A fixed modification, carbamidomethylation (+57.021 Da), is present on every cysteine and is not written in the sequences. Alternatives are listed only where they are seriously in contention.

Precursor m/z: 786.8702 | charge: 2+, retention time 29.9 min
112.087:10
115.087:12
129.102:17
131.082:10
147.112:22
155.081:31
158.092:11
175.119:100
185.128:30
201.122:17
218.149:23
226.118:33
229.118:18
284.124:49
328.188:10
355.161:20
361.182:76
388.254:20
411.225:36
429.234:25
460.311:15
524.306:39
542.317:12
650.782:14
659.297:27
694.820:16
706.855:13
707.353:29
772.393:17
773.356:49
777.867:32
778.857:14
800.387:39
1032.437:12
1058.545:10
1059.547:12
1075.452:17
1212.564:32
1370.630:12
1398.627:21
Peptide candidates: {"LAAPQPAEPWEGER plus a sodium ion in place of a proton (+21.982 Da), site not determined": "35%"}
Observed mass: 1571.726 Da
Peak identities:
y1	175.119
y3	361.182
y6	773.356
y11(2+)	659.297
b2	185.128
b8	800.387
b11	1212.564
b13	1398.627
y1-17	158.092
y9-17	1075.452
y11-17(2+)	650.782
a8	772.393
a13	1370.630
precursor-18(2+)	777.867
int. PQ	226.118
imm(R-17)	112.087

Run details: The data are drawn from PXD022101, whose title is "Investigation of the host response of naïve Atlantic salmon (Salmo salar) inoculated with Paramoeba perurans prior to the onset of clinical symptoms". Organism(s): Salmo salar. Sample conditions: material: blood serum. Enzyme used for proteolysis: trypsin. Fragmentation by HCD; spectra measured on Q Exactive.